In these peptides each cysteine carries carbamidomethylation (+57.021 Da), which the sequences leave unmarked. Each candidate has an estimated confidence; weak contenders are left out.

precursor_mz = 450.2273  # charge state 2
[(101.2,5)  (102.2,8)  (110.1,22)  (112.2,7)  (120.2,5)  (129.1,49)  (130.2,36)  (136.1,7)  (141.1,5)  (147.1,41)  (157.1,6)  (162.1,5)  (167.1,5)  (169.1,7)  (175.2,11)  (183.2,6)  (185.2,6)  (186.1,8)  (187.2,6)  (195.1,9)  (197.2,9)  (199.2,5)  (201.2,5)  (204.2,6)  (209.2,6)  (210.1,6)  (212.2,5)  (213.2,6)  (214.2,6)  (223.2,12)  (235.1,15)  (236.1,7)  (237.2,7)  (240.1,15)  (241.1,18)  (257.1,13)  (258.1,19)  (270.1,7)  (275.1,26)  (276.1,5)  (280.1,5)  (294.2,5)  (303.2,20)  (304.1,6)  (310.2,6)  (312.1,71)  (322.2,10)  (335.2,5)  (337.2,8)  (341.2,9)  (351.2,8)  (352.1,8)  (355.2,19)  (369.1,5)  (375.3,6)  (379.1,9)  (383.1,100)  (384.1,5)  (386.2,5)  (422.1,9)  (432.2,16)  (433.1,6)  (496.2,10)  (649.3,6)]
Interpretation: (+26)-IGDALEQQ, 0.90
Modified residues: an acetaldehyde adduct on the N-terminus
Backbone bonds with an ion: 6 of 7
Stretches of unproven order: I1-G2
Peak labels:
[(101.2,5) [none]  (102.2,8) [none]  (110.1,22) [none]  (112.2,7) [a1]  (120.2,5) [none]  (129.1,49) [y1-H2O]  (130.2,36) [none]  (136.1,7) [none]  (141.1,5) [none]  (147.1,41) [y1]  (157.1,6) [none]  (162.1,5) [none]  (167.1,5) [none]  (169.1,7) [a2]  (175.2,11) [none]  (183.2,6) [none]  (185.2,6) [none]  (186.1,8) [none]  (187.2,6) [none]  (195.1,9) [none]  (197.2,9) [b2]  (199.2,5) [none]  (201.2,5) [none]  (204.2,6) [none]  (209.2,6) [none]  (210.1,6) [none]  (212.2,5) [none]  (213.2,6) [none]  (214.2,6) [none]  (223.2,12) [none]  (235.1,15) [none]  (236.1,7) [none]  (237.2,7) [none]  (240.1,15) [none]  (241.1,18) [none]  (257.1,13) [y2-H2O]  (258.1,19) [y2-NH3]  (270.1,7) [none]  (275.1,26) [y2]  (276.1,5) [none]  (280.1,5) [none]  (294.2,5) [b3-H2O]  (303.2,20) [none]  (304.1,6) [none]  (310.2,6) [none]  (312.1,71) [b3]  (322.2,10) [none]  (335.2,5) [none]  (337.2,8) [none]  (341.2,9) [none]  (351.2,8) [none]  (352.1,8) [none]  (355.2,19) [a4]  (369.1,5) [none]  (375.3,6) [none]  (379.1,9) [none]  (383.1,100) [b4]  (384.1,5) [b4 iso1]  (386.2,5) [y3-H2O]  (422.1,9) [none]  (432.2,16) [none]  (433.1,6) [none]  (496.2,10) [b5]  (649.3,6) [none]]

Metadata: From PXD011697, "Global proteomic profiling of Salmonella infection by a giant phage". Species sampled: Salmonella phage SPN3US. Experimental condition: material: cells; medium: M9CA medium with glucose. The proteins had been digested by trypsin. Instrument = Orbitrap Fusion Lumos. Low-resolution MS/MS; allow 0.5 m/z on fragment masses.